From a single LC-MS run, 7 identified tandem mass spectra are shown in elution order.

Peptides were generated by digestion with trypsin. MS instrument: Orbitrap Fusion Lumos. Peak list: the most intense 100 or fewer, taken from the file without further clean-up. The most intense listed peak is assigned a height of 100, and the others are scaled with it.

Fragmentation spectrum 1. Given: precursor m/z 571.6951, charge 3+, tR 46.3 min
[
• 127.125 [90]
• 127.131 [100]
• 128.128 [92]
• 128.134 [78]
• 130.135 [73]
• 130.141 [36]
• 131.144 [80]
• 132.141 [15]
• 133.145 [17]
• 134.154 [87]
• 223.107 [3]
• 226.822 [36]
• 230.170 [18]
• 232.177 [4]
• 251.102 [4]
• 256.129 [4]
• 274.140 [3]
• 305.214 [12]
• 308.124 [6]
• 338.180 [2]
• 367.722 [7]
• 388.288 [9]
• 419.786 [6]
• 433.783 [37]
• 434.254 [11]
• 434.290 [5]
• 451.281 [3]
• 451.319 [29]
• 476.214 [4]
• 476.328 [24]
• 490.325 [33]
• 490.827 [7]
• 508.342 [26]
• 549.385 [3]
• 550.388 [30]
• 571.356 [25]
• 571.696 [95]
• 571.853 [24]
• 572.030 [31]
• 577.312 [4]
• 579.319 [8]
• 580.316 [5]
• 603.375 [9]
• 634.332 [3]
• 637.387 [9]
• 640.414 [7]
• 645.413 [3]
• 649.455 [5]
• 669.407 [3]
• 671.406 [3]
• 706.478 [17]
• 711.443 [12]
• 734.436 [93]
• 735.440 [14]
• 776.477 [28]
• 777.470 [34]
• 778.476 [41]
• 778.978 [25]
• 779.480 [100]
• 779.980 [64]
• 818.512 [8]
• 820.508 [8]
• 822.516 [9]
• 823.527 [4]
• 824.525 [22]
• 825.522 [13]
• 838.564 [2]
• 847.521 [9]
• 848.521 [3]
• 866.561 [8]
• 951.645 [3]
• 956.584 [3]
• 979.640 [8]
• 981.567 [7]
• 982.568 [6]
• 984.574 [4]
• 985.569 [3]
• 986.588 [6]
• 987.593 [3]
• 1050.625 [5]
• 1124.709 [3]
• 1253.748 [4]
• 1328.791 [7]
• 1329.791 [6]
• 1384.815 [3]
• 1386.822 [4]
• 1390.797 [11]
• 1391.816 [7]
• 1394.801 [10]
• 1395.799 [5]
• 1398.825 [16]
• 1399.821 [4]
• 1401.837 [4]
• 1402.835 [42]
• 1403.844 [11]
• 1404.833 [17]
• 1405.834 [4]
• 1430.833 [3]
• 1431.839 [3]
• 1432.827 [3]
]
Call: [TMTpro]-EK[TMTpro]IPEGK[TMTpro], probability 0.99
Modified residues: a TMTpro tag on the N-terminus, a TMTpro tag on K2 and a TMTpro tag on K7
Calculated monoisotopic mass: 1712.0654 Da
Ion assignments:
127.125,reporter
127.131,reporter
128.128,reporter
128.134,reporter
130.135,reporter
130.141,reporter
131.144,reporter
132.141,reporter
133.145,reporter
134.154,reporter
305.214,cleaved tag
367.722,y4^2
433.783,b2^2
434.254,b1
451.319,y1
490.325,b3^2
490.827,b3^2+i
508.342,y2
571.696,p^3
572.030,p^3+i
603.375,b5^2
637.387,y3
640.414,y6^2
734.436,y4
735.440,y4+i
838.564,a2
847.521,y5
848.521,y5+i
866.561,b2
951.645,a3
979.640,b3

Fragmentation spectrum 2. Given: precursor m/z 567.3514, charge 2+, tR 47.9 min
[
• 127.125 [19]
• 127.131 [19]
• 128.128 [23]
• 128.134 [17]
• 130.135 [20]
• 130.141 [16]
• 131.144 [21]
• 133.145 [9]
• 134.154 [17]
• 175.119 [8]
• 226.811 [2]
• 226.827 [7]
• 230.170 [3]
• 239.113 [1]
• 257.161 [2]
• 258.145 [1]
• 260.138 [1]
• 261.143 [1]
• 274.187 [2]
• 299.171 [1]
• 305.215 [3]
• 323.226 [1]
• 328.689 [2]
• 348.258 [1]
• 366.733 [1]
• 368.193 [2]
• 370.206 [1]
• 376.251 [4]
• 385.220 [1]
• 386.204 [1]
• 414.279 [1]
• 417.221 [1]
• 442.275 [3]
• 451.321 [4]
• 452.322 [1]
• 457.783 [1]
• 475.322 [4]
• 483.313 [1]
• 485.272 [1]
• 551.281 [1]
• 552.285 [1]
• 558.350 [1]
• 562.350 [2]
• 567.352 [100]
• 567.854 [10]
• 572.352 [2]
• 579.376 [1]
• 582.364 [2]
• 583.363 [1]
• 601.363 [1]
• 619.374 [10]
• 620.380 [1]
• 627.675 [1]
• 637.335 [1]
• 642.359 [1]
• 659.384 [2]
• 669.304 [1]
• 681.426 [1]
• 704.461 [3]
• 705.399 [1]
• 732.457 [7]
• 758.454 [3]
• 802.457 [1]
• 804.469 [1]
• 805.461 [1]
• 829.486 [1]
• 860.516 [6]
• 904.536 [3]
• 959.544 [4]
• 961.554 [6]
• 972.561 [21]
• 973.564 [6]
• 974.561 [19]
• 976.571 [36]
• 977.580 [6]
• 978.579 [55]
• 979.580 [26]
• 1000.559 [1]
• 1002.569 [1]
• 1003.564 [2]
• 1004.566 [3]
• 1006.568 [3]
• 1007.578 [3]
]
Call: [TMTpro]-AVSGLQVR, probability 0.99
Modified residues: a TMTpro tag on the N-terminus
Calculated monoisotopic mass: 1132.6889 Da
Ion assignments:
127.125,reporter
127.131,reporter
128.128,reporter
128.134,reporter
130.135,reporter
130.141,reporter
131.144,reporter
133.145,reporter
134.154,reporter
175.119,y1
257.161,y2-17
258.145,SGL internal
274.187,y2
299.171,GLQ internal
305.215,cleaved tag
348.258,a1
376.251,b1
385.220,y3-17
386.204,SGLQ internal
475.322,b2
558.350,p-18^2
562.350,b3
567.352,p^2
567.854,p^2+i
572.352,y5
601.363,b4-18
619.374,b4
620.380,b4+i
642.359,y6-17
659.384,y6
704.461,a5
732.457,b5
758.454,y7
860.516,b6

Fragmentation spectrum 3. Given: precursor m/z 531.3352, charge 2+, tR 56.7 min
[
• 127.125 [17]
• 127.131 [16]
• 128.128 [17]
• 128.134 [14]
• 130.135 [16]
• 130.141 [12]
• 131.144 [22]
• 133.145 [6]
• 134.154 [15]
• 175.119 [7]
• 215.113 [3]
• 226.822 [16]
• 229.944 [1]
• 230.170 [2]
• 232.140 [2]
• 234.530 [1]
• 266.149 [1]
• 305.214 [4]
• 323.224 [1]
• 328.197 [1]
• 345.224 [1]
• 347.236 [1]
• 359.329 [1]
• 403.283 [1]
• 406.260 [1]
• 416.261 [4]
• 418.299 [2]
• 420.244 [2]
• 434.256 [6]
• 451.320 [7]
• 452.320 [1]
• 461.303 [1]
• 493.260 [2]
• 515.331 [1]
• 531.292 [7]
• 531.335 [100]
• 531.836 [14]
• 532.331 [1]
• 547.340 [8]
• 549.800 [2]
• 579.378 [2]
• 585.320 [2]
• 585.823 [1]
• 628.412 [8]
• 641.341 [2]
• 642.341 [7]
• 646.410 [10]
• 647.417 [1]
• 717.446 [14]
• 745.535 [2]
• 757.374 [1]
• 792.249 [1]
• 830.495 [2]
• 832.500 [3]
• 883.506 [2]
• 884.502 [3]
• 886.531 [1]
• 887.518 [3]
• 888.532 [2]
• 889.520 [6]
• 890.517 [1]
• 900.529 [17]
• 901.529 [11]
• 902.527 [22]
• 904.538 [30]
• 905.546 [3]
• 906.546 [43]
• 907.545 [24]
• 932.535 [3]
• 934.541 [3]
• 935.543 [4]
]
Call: [TMTpro]-ELVAIGR, probability 0.99
Modified residues: a TMTpro tag on the N-terminus
Calculated monoisotopic mass: 1060.6565 Da
Ion assignments:
127.125,reporter
127.131,reporter
128.128,reporter
128.134,reporter
130.135,reporter
130.141,reporter
131.144,reporter
133.145,reporter
134.154,reporter
175.119,y1
215.113,y2-17
232.140,y2
305.214,cleaved tag
328.197,y3-17
345.224,y3
406.260,a1
416.261,y4
434.256,b1
515.331,y5
531.335,p^2
531.836,p^2+i
547.340,b2
628.412,y6
646.410,b3
647.417,b3+i
717.446,b4

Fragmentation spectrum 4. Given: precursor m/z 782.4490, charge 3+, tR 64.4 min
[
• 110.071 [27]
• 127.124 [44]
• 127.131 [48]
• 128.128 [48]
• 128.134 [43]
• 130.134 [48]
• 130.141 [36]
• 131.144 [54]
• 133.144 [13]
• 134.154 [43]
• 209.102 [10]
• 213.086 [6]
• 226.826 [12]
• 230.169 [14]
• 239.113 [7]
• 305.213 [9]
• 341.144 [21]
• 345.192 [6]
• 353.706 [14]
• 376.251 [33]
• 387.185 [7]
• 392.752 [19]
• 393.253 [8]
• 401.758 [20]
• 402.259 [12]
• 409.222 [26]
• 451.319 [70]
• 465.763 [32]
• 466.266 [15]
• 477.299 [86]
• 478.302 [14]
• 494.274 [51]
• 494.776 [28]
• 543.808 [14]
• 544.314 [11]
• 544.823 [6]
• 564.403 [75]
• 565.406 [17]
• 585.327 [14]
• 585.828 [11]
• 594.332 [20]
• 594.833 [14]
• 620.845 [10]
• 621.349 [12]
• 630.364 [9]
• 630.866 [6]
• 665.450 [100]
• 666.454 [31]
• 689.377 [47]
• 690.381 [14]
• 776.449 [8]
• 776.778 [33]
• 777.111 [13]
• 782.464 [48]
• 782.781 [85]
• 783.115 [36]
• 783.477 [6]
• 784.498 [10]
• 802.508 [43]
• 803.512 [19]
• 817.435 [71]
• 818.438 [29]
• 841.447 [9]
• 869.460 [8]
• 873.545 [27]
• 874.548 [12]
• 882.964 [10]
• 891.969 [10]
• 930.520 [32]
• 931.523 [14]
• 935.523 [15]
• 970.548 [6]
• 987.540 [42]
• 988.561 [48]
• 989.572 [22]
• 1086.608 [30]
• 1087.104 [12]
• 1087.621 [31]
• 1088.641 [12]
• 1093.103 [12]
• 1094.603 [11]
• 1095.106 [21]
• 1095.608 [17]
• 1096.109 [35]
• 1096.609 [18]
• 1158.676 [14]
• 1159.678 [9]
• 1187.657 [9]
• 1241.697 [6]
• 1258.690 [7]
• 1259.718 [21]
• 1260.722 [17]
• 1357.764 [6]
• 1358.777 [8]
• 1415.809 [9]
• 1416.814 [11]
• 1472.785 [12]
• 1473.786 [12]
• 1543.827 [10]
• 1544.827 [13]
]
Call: [TMTpro]-ATPDQLGVTAVDAHTLK[TMTpro], probability 0.99
Modified residues: a TMTpro tag on the N-terminus and a TMTpro tag on K17
Calculated monoisotopic mass: 2344.3248 Da
Ion assignments:
110.071,imm(H)
127.124,reporter
127.131,reporter
128.128,reporter
128.134,reporter
130.134,reporter
130.141,reporter
131.144,reporter
133.144,reporter
134.154,reporter
209.102,AH internal
213.086,PD internal
239.113,HT internal
305.213,cleaved tag
341.144,PDQ internal
376.251,b1
387.185,TAVD internal
392.752,y4-18^2
393.253,y4-18^2+i
401.758,y4^2
402.259,y4^2+i
451.319,y1
477.299,b2
478.302,b2+i
564.403,y2
565.406,y2+i
630.364,y9^2
630.866,y9^2+i
665.450,y3
666.454,y3+i
689.377,b4
690.381,b4+i
776.449,p-18^3
776.778,p-17^3
777.111,p-17^3+i
784.498,y4-18
802.508,y4
803.512,y4+i
817.435,b5
818.438,b5+i
873.545,y5
874.548,y5+i
930.520,b6
931.523,b6+i
987.540,b7
1086.608,b8
1158.676,y8
1159.678,y8+i
1187.657,b9
1258.690,b10
1259.718,y9
1260.722,y9+i
1357.764,b11
1358.777,b11+i
1415.809,y11
1416.814,y11+i
1472.785,b12
1473.786,b12+i
1543.827,b13
1544.827,b13+i

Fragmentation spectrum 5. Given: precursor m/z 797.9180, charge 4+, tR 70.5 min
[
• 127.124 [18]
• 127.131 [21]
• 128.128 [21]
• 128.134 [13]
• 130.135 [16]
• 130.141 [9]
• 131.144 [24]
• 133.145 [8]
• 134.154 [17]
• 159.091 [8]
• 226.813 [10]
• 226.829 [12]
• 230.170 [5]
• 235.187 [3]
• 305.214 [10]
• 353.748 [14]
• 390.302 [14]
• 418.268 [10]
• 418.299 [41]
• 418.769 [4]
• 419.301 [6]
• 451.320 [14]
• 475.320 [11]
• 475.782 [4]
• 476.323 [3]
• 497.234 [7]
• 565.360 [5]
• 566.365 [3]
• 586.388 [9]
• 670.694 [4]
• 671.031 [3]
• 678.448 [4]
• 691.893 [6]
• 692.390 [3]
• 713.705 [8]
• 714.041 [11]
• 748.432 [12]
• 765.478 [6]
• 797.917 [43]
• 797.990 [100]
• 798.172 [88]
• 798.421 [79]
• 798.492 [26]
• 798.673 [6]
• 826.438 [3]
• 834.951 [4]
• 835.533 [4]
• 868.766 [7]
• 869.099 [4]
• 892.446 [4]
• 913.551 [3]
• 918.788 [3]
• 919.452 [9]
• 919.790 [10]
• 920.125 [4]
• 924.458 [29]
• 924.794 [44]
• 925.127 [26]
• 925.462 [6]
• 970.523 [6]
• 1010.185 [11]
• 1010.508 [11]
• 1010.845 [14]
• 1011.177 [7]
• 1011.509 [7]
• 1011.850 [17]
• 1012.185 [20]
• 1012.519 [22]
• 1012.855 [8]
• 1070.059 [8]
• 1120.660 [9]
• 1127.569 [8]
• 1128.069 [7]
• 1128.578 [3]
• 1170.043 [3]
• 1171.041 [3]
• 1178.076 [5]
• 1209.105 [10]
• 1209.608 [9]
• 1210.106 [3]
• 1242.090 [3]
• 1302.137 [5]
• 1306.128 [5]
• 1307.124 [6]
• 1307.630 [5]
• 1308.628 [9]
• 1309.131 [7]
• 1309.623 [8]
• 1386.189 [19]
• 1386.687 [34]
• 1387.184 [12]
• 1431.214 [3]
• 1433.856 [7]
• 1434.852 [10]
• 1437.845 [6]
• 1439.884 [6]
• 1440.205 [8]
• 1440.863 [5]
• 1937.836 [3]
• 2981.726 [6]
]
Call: [TMTpro]-IPAWYDEAGNVYVGRNEDEVRK[TMTpro], probability 0.99
Modified residues: a TMTpro tag on the N-terminus and a TMTpro tag on K22
Calculated monoisotopic mass: 3187.6548 Da
Ion assignments:
127.124,reporter
127.131,reporter
128.128,reporter
128.134,reporter
130.135,reporter
130.141,reporter
131.144,reporter
133.145,reporter
134.154,reporter
159.091,imm(W)
305.214,cleaved tag
353.748,y3^2
390.302,a1
418.268,y4^2
418.299,b1
418.769,y4^2+i
419.301,b1+i
451.320,y1
475.782,y5^2
586.388,b3
670.694,y15^3
671.031,y15^3+i
713.705,y16^3
714.041,y16^3+i
797.917,p^4
798.172,p^4+i
798.421,p^4+2i
798.673,p^4+3i
826.438,y11-17^2
834.951,y11^2
835.533,y4
924.458,y21^3
924.794,y21^3+i
925.127,y21^3+2i
925.462,y21^3+3i
1070.059,y16^2
1127.569,y17^2
1128.069,y17^2+i
1128.578,y17^2+2i
1209.105,y18^2
1209.608,y18^2+i
1210.106,y18^2+2i
1242.090,b19^2
1302.137,y19^2
1386.189,y21^2
1386.687,y21^2+i
1387.184,y21^2+2i

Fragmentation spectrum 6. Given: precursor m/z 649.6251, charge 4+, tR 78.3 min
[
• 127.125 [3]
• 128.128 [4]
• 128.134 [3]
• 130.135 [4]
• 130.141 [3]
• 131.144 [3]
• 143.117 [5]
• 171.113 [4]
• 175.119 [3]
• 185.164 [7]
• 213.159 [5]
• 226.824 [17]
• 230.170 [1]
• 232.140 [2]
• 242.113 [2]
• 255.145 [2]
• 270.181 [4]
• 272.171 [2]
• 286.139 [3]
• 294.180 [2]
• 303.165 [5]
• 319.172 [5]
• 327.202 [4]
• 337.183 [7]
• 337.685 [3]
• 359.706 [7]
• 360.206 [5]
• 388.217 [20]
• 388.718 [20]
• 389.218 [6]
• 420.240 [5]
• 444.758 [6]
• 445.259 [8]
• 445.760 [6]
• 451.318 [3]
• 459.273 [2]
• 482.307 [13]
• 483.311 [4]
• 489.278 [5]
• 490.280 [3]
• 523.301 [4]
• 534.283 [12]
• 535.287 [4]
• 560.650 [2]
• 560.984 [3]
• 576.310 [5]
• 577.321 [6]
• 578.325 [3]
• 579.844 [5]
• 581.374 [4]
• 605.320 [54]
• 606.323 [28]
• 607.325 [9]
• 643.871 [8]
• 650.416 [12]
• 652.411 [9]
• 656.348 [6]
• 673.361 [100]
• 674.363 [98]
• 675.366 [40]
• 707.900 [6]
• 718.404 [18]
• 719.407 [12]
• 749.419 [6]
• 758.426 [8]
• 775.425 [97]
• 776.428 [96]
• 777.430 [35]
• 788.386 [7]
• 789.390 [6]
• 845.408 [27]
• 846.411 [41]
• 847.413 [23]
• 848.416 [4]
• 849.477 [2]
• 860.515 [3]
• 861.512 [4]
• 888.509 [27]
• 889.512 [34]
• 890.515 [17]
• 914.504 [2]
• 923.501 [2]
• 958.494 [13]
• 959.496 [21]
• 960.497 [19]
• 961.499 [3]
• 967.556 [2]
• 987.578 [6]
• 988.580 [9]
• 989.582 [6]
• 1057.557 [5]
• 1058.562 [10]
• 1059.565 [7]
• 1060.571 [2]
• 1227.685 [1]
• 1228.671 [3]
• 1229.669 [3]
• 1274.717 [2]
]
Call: [TMTpro]-RVIEDQLQAGTLSEVAVPLPR, probability 0.90
Modified residues: a TMTpro tag on the N-terminus
Calculated monoisotopic mass: 2594.4716 Da
Ion assignments:
127.125,reporter
128.128,reporter
128.134,reporter
130.135,reporter
130.141,reporter
131.144,reporter
175.119,y1
255.145,y2-17
272.171,y2
459.273,b5^2
482.307,y4
483.311,y4+i
523.301,b6^2
579.844,b7^2
581.374,y5
643.871,b8^2
652.411,y6
707.900,b10^2
749.419,b11-18^2
758.426,b11^2
849.477,b13-18^2
967.556,y9

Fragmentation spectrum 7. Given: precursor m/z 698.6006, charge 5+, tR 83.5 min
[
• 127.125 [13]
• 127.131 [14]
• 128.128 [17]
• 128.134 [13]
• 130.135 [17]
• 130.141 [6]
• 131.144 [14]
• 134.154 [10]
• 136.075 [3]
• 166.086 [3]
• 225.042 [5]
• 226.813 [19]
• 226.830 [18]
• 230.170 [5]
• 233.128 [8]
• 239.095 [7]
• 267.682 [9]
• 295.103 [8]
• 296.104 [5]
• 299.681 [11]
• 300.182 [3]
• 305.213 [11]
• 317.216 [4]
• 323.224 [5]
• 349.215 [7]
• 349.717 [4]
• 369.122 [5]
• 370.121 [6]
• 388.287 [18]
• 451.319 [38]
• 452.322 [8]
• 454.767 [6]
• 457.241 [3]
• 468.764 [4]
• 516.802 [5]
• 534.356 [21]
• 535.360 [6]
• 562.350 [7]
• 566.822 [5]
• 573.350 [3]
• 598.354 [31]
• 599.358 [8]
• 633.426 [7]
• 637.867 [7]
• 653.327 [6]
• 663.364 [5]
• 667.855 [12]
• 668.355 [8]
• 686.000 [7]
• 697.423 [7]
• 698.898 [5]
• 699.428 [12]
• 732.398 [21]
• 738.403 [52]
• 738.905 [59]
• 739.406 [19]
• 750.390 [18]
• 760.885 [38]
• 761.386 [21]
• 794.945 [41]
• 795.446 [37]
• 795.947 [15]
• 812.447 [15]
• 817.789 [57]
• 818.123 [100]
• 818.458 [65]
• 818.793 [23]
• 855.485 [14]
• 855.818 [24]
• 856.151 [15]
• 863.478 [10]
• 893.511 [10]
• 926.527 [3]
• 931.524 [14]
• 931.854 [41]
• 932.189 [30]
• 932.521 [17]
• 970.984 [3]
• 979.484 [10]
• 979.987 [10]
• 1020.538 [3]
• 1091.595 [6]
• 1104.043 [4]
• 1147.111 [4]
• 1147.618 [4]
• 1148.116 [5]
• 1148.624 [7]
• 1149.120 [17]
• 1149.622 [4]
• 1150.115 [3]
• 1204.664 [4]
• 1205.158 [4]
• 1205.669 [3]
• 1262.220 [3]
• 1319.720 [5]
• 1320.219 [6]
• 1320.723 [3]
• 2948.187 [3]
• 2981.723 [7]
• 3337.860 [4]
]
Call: [TMTpro]-SLLREEIEGSGILSK[TMTpro]DDIIDVM[Oxidation]K[TMTpro], probability 0.99
Modified residues: a TMTpro tag on the N-terminus, a TMTpro tag on K15, oxidation on M22 and a TMTpro tag on K23
Calculated monoisotopic mass: 3487.9629 Da
Ion assignments:
127.125,reporter
127.131,reporter
128.128,reporter
128.134,reporter
130.135,reporter
130.141,reporter
131.144,reporter
134.154,reporter
267.682,y2-64^2
299.681,y2^2
300.182,y2^2+i
305.213,cleaved tag
317.216,y3-64^2
349.215,y3^2
349.717,y3^2+i
451.319,y1
452.322,y1+i
516.802,b6^2
534.356,y2-64
535.360,y2-64+i
573.350,b7^2
598.354,y2
599.358,y2+i
633.426,y3-64
637.867,b8^2
663.364,K[TMTpro]DD internal
738.403,b11^2
738.905,b11^2+i
739.406,b11^2+2i
750.390,SK[TMTpro]DD internal
794.945,b12^2
795.446,b12^2+i
795.947,b12^2+2i
812.447,y4
817.789,b17^3
818.123,b17^3+i
818.458,b17^3+2i
818.793,b17^3+3i
855.485,b18^3
855.818,b18^3+i
856.151,b18^3+2i
931.524,b20^3
931.854,b20^3+i
932.189,b20^3+2i
932.521,b20^3+3i